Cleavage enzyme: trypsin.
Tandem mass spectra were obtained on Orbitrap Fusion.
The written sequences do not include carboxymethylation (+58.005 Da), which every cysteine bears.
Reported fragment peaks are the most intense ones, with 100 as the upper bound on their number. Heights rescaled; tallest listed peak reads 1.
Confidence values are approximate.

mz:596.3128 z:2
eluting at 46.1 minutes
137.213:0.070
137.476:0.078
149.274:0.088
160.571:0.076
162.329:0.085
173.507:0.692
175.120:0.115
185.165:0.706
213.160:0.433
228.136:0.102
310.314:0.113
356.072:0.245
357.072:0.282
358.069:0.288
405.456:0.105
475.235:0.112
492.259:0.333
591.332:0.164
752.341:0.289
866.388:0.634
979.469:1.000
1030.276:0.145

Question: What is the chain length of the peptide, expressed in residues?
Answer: Number of residues: 10.

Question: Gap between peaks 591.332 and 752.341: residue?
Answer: Gap of 161.009 observed, consistent with residue mass 161.015 for cysteine (C) with carboxymethylation.

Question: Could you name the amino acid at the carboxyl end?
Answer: R, that is, arginine.

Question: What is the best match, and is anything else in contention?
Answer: IVLNCVGPYR
Reliability: firm, 99%
Other contenders: none in contention

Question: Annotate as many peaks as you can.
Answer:
175.120 y1
185.165 a2
213.160 b2
228.136 internal LN
475.235 y4-NH3
492.259 y4
591.332 y5
752.341 y6
866.388 y7
979.469 y8

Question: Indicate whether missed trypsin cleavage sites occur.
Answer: Missed sites: 0.

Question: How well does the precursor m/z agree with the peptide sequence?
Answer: The calculated m/z equals 596.3132; accordingly, the error equals -0.6 ppm.